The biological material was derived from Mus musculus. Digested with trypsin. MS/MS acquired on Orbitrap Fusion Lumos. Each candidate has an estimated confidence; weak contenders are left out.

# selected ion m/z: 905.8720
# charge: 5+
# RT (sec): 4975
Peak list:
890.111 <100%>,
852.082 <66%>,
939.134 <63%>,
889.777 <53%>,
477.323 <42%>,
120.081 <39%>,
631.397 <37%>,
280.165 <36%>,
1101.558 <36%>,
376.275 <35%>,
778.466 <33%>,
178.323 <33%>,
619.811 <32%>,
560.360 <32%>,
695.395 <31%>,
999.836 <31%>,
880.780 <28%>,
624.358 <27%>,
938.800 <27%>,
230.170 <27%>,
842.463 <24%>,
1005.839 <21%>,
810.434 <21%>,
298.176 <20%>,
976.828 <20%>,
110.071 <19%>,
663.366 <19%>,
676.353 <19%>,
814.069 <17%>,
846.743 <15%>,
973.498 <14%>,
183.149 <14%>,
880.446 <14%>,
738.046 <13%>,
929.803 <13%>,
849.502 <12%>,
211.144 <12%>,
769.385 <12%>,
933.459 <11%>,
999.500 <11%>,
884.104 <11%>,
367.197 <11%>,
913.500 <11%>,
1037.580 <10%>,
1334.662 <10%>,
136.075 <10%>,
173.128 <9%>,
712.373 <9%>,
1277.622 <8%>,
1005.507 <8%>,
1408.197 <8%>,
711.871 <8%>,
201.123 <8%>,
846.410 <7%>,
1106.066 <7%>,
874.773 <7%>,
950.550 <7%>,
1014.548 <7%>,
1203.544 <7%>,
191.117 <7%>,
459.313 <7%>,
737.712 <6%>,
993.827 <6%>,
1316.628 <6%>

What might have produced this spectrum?
(+229.16)-FATNFYQHLADSK(+229.16)NDNDNIFLSPLSISTAFAM(+15.99)TK(+229.16) (99%)

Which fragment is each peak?
y1+ (376.275) | y2+ (477.323) | y3+ (624.358) | y4+ (695.395) | y5+ (842.463) | y6+ (913.500) | y7+ (1014.548) | b4+ (663.366) | b5+ (810.434) | b6+ (973.498) | b7+ (1101.558) | b8++ (619.811) | b9++ (676.353) | b10++ (711.871) | b11++ (769.385) | b15++ (1106.066) | b15+++ (737.712) | b17+++ (814.069) | b18++ (1277.622) | b18+++ (852.082) | b19+++ (889.777) | b20+++ (938.800) | b22+++ (1005.507) | y2-H2O+ (459.313) | y3-CH4SO+ (560.360) | y4-CH4SO+ (631.397) | y5-CH4SO+ (778.466) | y6-CH4SO+ (849.502) | y7-CH4SO+ (950.550) | y8-CH4SO+ (1037.580) | b9-NH3+ (1334.662) | int(LS-CO) (173.128) | int(PL-CO) (183.149) | int(LS) (201.123) | int(PL) (211.144) | int(LSP-H2O) (280.165) | int(LSP) (298.176) | imm(H) (110.071) | imm(F) (120.081) | imm(Y) (136.075) | whole tag (230.170) | b10++ isotope (712.373) | b15+++ isotope (738.046) | b19+++ isotope (890.111) | b20+++ isotope (939.134) | b22+++ isotope (1005.839)

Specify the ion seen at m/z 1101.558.
The ion b7+ accounts for m/z 1101.558: the first 7 residues (FATNFYQ), charge 1+.

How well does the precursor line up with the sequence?
m/z (calc) = 905.8722; error = -0.2 ppm.